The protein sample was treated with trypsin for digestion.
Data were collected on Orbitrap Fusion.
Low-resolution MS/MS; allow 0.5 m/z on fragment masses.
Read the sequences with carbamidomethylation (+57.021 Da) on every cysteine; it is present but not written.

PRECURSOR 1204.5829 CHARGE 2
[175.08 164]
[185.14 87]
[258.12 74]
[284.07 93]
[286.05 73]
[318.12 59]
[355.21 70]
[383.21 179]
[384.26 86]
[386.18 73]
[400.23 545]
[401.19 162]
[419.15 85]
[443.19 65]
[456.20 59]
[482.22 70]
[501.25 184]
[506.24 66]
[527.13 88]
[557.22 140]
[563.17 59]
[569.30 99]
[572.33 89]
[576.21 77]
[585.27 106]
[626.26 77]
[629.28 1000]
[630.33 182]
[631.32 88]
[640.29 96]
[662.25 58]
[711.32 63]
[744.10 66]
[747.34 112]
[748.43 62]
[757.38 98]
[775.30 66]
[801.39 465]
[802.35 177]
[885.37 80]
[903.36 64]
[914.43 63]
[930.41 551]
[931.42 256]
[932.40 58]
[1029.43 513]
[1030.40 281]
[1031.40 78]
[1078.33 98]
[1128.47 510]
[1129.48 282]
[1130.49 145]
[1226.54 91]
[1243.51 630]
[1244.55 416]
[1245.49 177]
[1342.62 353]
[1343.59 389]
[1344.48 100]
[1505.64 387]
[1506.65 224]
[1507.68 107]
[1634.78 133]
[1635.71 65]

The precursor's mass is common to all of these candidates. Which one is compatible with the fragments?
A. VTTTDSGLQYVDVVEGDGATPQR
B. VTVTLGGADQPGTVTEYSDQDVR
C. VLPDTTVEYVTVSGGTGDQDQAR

Pick A, VTTTDSGLQYVDVVEGDGATPQR. Tally of matched b and y ions: 16 for A, 2 for B and 1 for C.

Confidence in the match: 0.99
Fragment matches: 175.08 is y1, 284.07 is b3-H2O, 286.05 is y2-NH3, 383.21 is y3-NH3, 386.18 is b4-NH3, 400.23 is y3, 401.19 is y3 M+1, 501.25 is y4, 572.33 is y5, 629.28 is y6, 630.33 is y6 M+1, 662.25 is b7, 747.34 is a8, 757.38 is b8-H2O, 775.30 is b8, 801.39 is y8, 802.35 is y8 M+1, 885.37 is b9-H2O, 903.36 is b9, 930.41 is y9, 931.42 is y9 M+1, 1029.43 is y10, 1030.40 is y10 M+1, 1128.47 is y11, 1129.48 is y11 M+1, 1226.54 is y12-NH3, 1243.51 is y12, 1244.55 is y12 M+1, 1342.62 is y13, 1505.64 is y14, 1506.65 is y14 M+1